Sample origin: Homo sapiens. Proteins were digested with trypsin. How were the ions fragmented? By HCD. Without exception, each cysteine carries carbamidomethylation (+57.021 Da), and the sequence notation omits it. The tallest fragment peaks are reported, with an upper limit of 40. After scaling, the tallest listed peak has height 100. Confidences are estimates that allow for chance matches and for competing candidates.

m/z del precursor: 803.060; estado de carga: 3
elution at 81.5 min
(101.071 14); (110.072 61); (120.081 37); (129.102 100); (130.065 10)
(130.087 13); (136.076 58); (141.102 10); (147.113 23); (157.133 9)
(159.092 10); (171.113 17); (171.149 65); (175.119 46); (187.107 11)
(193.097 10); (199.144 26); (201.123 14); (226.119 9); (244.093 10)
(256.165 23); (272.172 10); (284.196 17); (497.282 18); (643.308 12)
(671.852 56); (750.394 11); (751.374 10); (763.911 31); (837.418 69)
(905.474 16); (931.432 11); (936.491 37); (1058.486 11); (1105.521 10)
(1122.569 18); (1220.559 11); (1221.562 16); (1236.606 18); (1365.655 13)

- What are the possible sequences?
  VVGYKGSVDHENWVSNYNALR
Confidence in the match: very likely
Runners-up: none close

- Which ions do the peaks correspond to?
  y(1) = 175.119 | y(6) = 750.394 | y(7) = 837.418 | y(8) = 936.491 | y(9) = 1122.569 | y(10) = 1236.606 | y(11) = 1365.655 | b(2) = 199.144 | b(3) = 256.165 | b(9) = 905.474 | b(12)^2+ = 643.308 | a(2) = 171.149 | int SV = 187.107 | int EN = 244.093 | H immonium = 110.072 | Y immonium = 136.076 | W immonium = 159.092

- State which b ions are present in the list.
  b2, b3, b9 and b12.